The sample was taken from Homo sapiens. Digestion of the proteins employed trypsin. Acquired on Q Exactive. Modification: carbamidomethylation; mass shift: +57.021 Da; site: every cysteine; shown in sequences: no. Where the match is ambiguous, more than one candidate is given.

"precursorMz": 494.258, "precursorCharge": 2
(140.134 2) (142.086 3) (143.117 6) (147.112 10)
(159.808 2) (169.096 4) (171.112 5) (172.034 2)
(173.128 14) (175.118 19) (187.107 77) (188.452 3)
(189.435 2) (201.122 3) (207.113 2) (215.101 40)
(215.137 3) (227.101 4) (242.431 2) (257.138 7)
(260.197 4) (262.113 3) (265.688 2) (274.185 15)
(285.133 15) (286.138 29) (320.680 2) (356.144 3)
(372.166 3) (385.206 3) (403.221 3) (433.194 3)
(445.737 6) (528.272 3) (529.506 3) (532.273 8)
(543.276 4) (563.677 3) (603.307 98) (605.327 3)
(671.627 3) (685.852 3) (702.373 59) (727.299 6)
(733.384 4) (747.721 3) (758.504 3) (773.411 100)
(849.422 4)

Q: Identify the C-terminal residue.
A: The residue is arginine (R).

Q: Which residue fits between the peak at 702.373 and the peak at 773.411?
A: Here the gap is 71.038, a match for alanine (A) with its residue mass of 71.037.

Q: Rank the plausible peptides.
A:
- DVAVAEEVR: 0.99

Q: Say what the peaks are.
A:
143.117  internal VA-28
171.112  internal VA
175.118  y1
187.107  a2
215.101  b2
274.185  y2
286.138  b3
385.206  b4
532.273  y4
603.307  y5
702.373  y6
773.411  y7

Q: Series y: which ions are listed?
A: y1, y2, y4, y5, y6 and y7.

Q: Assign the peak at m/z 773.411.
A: At m/z 773.411 the ion is y7, which denotes the last 7 residues (AVAEEVR), charge 1+.

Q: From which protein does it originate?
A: Filamin-binding LIM protein 1 (FBLIM1, Q8WUP2), residues 23 to 31.

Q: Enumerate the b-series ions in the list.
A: b2, b3 and b4.